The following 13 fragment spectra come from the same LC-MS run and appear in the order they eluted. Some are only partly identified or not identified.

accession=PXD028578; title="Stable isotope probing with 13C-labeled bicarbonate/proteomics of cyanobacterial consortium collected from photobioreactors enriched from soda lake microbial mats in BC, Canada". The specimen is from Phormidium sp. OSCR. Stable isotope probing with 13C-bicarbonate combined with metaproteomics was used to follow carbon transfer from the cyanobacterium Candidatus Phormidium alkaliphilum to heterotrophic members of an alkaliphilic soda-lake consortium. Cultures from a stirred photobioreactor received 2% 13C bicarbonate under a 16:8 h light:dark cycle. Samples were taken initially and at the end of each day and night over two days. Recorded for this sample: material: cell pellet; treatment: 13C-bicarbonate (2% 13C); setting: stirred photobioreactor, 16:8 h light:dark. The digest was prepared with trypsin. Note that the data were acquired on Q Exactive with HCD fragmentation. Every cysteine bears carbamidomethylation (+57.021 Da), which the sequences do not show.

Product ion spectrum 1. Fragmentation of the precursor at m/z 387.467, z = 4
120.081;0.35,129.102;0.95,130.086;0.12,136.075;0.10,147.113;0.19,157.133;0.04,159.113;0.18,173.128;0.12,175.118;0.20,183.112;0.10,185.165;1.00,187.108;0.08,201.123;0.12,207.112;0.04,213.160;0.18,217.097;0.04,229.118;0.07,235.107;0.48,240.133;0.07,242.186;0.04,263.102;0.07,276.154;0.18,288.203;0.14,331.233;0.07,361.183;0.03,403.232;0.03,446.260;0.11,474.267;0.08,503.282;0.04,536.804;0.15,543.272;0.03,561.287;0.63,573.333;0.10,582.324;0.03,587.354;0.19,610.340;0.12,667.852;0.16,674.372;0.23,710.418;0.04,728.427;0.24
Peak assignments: 120.081 F immonium | 129.102 y1-H2O | 130.086 y1-NH3 | 147.113 y1 | 185.165 a2 | 213.160 b2 | 242.186 y2-H2O | 331.233 y3 | 446.260 y4 | 503.282 y5 | 536.804 y10++ | 582.324 PKGDAL internal | 610.340 y11++ | 667.852 y12++ | 710.418 y7-H2O | 728.427 y7
First choice: VIDFSEKPKGDALK (prob. 0.99)
Chemical formula: C70H115N17O22
Monoisotopic mass: 1545.8403 Da
Cleavages seen: 8 of 13
Measured neutral mass: 1545.839 Da

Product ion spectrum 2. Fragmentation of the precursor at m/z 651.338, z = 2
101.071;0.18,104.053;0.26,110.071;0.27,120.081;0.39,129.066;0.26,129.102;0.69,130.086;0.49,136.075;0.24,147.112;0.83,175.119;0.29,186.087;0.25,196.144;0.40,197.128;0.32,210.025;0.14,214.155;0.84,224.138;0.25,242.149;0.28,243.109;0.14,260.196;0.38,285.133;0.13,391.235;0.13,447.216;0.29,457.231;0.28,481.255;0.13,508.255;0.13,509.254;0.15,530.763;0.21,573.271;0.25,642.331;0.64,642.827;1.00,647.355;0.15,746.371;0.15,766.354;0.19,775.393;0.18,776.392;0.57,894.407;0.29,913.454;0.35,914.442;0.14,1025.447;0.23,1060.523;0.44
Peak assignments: 101.071 a1 | 104.053 M immonium | 110.071 H immonium | 120.081 F immonium | 129.102 y1-H2O | 130.086 y1-NH3 | 147.112 y1 | 214.155 a2 | 224.138 b2-H2O | 242.149 b2 | 260.196 y2 | 285.133 FH internal | 391.235 y3 | 447.216 b7-H2O++ | 457.231 y7++ | 509.254 b4-NH3 | 530.763 y8++ | 642.331 p-H2O++ | 642.827 p-NH3++ | 647.355 y5 | 766.354 b6-NH3 | 776.392 y6 | 894.407 b7-NH3 | 913.454 y7 | 1025.447 b8-NH3 | 1060.523 y8
First choice: QIFHEQQMLK (prob. 0.99)
Chemical formula: C58H92N16O16S
Monoisotopic mass: 1300.6598 Da
Cleavages seen: 7 of 9
Measured neutral mass: 1300.661 Da

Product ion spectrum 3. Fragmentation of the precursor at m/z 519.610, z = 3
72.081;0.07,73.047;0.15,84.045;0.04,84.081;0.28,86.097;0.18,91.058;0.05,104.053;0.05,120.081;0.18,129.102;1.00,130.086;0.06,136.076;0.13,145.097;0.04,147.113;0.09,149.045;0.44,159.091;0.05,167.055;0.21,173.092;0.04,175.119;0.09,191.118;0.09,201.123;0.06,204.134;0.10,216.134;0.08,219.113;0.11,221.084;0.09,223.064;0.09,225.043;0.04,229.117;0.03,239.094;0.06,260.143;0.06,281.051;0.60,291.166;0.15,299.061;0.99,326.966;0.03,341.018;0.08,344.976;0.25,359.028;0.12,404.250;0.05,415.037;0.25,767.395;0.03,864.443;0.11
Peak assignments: 84.045 E-H2O immonium | 84.081 K-NH3 immonium | 86.097 L/I immonium | 104.053 M immonium | 120.081 F immonium | 129.102 y1-H2O | 130.086 y1-NH3 | 147.113 y1 | 173.092 y3-H2O++ | 216.134 b2 | 767.395 y7 | 864.443 y8
First choice: SKFAMKPGLSFSEK (prob. 0.90)
Chemical formula: C71H113N17O20S
Monoisotopic mass: 1555.8069 Da
Cleavages seen: 4 of 13
Measured neutral mass: 1555.808 Da

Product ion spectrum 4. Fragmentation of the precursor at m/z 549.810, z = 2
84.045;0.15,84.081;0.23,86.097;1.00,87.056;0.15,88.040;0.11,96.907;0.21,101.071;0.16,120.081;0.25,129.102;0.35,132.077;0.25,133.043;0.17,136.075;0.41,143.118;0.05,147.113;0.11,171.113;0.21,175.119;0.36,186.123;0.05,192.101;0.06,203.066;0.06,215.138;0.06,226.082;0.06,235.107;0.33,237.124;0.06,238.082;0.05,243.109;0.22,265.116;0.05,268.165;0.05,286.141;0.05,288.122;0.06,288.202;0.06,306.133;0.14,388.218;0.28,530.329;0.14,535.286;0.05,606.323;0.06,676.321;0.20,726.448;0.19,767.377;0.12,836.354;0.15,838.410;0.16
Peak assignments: 84.045 Q-NH3 immonium | 84.081 K-NH3 immonium | 86.097 L/I immonium | 88.040 D immonium | 101.071 Q immonium | 129.102 y1-H2O | 143.118 a2 | 147.113 y1 | 171.113 b2 | 268.165 PVA internal | 286.141 b3 | 530.329 y5 | 726.448 y7
First choice: LGDSPVAIQAK (prob. 0.99)
Chemical formula: C48H83N13O16
Monoisotopic mass: 1097.6081 Da
Cleavages seen: 5 of 10
Measured neutral mass: 1097.605 Da

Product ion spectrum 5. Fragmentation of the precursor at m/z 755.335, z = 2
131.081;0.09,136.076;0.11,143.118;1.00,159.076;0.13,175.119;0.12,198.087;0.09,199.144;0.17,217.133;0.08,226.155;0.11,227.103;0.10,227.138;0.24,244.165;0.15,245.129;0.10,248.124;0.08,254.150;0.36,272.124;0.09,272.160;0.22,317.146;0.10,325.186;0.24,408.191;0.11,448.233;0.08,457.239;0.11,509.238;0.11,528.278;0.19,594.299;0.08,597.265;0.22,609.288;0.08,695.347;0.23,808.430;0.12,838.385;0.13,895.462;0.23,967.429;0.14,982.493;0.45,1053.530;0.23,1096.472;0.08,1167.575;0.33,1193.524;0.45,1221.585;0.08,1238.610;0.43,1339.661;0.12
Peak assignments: 131.081 a2 | 159.076 b2 | 175.119 y1 | 198.087 b3-H2O | 317.146 b4 | 448.233 y3 | 597.265 y9++ | 838.385 y6 | 967.429 y7 | 1096.472 y8 | 1193.524 y9
First choice: ASGTPEEFQDCLR (prob. 0.99)
Chemical formula: C62H96N18O24S
Monoisotopic mass: 1508.6566 Da
Cleavages seen: 7 of 12
Measured neutral mass: 1508.655 Da

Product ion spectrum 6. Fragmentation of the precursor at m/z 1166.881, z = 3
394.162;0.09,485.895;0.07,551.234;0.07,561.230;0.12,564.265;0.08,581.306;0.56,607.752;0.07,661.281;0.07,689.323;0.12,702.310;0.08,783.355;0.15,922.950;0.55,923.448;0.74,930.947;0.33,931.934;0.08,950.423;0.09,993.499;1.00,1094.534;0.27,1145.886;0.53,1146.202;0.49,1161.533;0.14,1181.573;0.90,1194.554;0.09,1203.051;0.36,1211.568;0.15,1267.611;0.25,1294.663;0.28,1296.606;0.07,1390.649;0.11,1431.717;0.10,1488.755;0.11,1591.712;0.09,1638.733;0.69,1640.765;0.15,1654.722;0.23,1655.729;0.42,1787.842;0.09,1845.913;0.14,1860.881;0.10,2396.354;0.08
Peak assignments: 561.230 PYQGD internal | 581.306 y5 | 702.310 b7-H2O | 783.355 y7 | 930.947 y17++ | 950.423 b9 | 993.499 y9 | 1094.534 y10 | 1181.573 y11 | 1203.051 b22++ | 1294.663 y12 | 1431.717 y13 | 1488.755 y14 | 1638.733 b15 | 1860.881 y17
First choice: TTSTSNQMVKPYQGDPQM[Oxidation]GHLSTPISDSAFTR (prob. 0.75) or TTSTSNQM[Oxidation]VKPYQGDPQMGHLSTPISDSAFTR (prob. 0.15)
These differ only in where the modification sits.
Measured neutral mass: 3497.621 Da

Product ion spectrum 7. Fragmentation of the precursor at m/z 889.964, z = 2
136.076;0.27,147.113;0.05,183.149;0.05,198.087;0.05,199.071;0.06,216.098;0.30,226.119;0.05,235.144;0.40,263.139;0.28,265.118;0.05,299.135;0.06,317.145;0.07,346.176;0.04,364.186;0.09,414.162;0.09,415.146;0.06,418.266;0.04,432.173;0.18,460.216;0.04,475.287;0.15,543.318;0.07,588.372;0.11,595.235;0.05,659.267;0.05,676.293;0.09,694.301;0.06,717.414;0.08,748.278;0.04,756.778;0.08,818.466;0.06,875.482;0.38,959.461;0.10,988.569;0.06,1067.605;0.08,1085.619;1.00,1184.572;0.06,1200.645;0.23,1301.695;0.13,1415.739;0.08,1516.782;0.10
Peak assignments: 136.076 Y immonium | 147.113 y1 | 198.087 TN-H2O internal | 216.098 TN internal | 235.144 a2 | 263.139 b2 | 265.118 YT internal | 299.135 TNT-H2O internal | 317.145 TNT internal | 346.176 b3-H2O | 364.186 b3 | 418.266 y4 | 432.173 TNTD internal | 460.216 b4-H2O | 475.287 y5 | 543.318 y11++ | 588.372 y6 | 676.293 b6-H2O | 694.301 b6 | 717.414 y7 | 818.466 y8 | 875.482 y9 | 988.569 y10 | 1067.605 y11-H2O | 1085.619 y11 | 1200.645 y12 | 1301.695 y13 | 1415.739 y14 | 1516.782 y15
First choice: VYTNTDPIGTELGGTLK (prob. 0.99)
Chemical formula: C78H127N19O28
Monoisotopic mass: 1777.9098 Da
Cleavages seen: 13 of 16
Measured neutral mass: 1777.913 Da

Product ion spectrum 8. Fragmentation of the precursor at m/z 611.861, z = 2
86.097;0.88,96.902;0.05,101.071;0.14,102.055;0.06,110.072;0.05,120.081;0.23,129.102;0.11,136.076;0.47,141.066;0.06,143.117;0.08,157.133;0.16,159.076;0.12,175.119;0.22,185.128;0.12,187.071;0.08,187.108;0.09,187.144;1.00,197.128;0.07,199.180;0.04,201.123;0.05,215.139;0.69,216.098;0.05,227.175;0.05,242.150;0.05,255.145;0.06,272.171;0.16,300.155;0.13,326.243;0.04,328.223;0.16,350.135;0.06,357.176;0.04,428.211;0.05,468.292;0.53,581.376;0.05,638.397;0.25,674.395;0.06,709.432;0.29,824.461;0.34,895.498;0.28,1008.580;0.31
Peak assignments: 86.097 L/I immonium | 157.133 LA-CO internal | 159.076 AD-CO internal | 175.119 y1 | 185.128 LA internal | 187.071 AD internal | 187.144 a2 | 197.128 b2-H2O | 199.180 IL-CO internal | 215.139 b2 | 227.175 IL internal | 242.150 AGI internal | 255.145 y2-NH3 | 272.171 y2 | 300.155 LAD internal | 328.223 b3 | 357.176 DAGI internal | 468.292 y4 | 581.376 y5 | 638.397 y6 | 709.432 y7 | 824.461 y8 | 895.498 y9 | 1008.580 y10
First choice: TILADAGIPVPR (prob. 0.99)
Chemical formula: C55H95N15O16
Monoisotopic mass: 1221.7081 Da
Cleavages seen: 9 of 11
Measured neutral mass: 1221.707 Da

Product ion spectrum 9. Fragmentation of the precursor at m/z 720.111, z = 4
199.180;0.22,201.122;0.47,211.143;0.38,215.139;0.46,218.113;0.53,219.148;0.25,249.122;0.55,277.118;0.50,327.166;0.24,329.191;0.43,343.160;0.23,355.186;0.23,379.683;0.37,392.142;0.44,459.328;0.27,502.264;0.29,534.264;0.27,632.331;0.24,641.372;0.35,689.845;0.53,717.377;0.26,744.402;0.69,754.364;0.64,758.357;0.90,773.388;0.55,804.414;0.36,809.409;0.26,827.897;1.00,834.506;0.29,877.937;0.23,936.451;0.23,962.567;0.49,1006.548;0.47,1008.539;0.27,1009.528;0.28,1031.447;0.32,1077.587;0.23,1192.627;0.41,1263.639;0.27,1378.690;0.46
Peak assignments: 392.142 FED internal | 459.328 y4 | 502.264 PIYQ internal | 632.331 y12++ | 689.845 y13++ | 754.364 y14++ | 827.897 y15++ | 834.506 y7 | 962.567 y9 | 1077.587 y10 | 1192.627 y11 | 1263.639 y12 | 1378.690 y13
First choice: AVPIYQTTSYVFEDADDGADLFALKK (prob. 0.90)
Chemical formula: C132H197N29O43
Monoisotopic mass: 2876.4120 Da
Cleavages seen: 9 of 25
Measured neutral mass: 2876.415 Da

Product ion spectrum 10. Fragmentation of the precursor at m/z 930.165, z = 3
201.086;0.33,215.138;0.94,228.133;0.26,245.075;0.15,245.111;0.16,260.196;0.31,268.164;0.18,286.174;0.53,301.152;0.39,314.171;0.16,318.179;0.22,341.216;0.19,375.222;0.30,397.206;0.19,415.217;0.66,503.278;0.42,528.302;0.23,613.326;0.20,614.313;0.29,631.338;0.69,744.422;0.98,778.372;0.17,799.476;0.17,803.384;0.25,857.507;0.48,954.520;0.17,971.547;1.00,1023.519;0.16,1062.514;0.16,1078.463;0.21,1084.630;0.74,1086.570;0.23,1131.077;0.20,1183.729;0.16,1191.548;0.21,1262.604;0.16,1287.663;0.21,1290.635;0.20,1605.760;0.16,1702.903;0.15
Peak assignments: 201.086 AE internal | 215.138 b2 | 228.133 LN internal | 245.075 DE internal | 260.196 y2 | 268.164 b3-H2O | 286.174 b3 | 314.171 LAE internal | 318.179 LGF internal | 341.216 LNL internal | 375.222 y3 | 397.206 b4-H2O | 415.217 b4 | 503.278 y4 | 528.302 b5 | 613.326 y5-H2O | 614.313 y5-NH3 | 631.338 y5 | 744.422 y6 | 803.384 b15++ | 857.507 y7 | 954.520 y8-NH3 | 971.547 y8 | 1084.630 y9 | 1086.570 b10 | 1131.077 y20++ | 1287.663 y23++ | 1605.760 b15 | 1702.903 y15
First choice: TLAEIDSDKLGFADEVLNLIQQDLK (prob. 0.90)
Chemical formula: C123H202N30O43
Monoisotopic mass: 2787.4542 Da
Cleavages seen: 14 of 24
Measured neutral mass: 2787.473 Da

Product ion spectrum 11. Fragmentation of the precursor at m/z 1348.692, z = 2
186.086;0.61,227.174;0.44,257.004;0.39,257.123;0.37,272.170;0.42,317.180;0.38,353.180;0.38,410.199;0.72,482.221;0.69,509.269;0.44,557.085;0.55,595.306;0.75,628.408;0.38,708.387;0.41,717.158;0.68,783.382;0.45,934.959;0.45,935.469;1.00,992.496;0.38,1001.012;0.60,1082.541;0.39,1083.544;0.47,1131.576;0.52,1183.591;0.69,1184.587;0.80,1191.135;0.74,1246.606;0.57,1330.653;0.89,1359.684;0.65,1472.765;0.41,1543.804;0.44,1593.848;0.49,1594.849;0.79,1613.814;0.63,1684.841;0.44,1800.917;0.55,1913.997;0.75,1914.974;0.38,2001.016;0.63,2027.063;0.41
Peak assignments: 628.408 y5 | 783.382 b7 | 1131.576 y9 | 1191.135 y20++ | 1246.606 y10 | 1359.684 y11 | 1472.765 y12 | 1543.804 y13 | 1800.917 y15 | 1913.997 y16 | 2027.063 y17
First choice: AEDPEKILEQAIIDMQEDLVQLR (prob. 0.90)
Chemical formula: C116H194N30O41S
Monoisotopic mass: 2695.3738 Da
Cleavages seen: 10 of 22
Measured neutral mass: 2695.369 Da

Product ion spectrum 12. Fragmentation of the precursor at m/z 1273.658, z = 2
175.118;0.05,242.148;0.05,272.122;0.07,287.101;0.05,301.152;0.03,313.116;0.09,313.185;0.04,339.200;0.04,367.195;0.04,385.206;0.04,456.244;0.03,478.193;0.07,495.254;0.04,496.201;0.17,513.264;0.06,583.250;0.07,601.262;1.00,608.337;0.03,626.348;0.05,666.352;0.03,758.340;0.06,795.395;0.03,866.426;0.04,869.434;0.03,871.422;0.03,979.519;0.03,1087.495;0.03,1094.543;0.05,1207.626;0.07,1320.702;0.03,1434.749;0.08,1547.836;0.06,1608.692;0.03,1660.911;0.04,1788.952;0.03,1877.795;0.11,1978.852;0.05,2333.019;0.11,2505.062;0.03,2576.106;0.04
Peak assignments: 175.118 y1 | 666.352 y5 | 795.395 y6 | 866.426 y7 | 979.519 y8 | 1094.543 y9 | 1207.626 y10 | 1320.702 y11 | 1434.749 y12 | 1547.836 y13 | 1660.911 y14 | 1788.952 y15
First choice: GDAAEWQQLLNLLDLAESLYQR (prob. 0.90)
Chemical formula: C113H176N30O37
Monoisotopic mass: 2545.2813 Da
Cleavages seen: 12 of 21
Measured neutral mass: 2545.301 Da

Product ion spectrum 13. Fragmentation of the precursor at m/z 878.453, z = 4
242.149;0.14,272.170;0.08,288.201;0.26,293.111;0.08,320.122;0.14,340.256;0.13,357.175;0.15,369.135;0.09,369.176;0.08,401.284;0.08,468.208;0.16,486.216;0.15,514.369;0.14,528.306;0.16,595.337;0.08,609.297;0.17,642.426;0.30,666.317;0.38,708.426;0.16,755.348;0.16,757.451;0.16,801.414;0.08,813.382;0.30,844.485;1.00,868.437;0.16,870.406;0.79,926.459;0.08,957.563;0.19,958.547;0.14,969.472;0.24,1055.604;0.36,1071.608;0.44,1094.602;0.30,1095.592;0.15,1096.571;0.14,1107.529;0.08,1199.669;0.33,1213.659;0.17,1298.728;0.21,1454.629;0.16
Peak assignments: 357.175 ADAV internal | 369.135 b4-H2O | 468.208 b5-H2O | 486.216 b5 | 609.297 y5 | 666.317 y6 | 813.382 y7 | 870.406 y8 | 969.472 y9
First choice: EADAVLTAALETIVEAVSSDDKVTLVGFGSFEAR (prob. 0.60) or another sequence or form (prob. 0.40)
Measured neutral mass: 3509.783 Da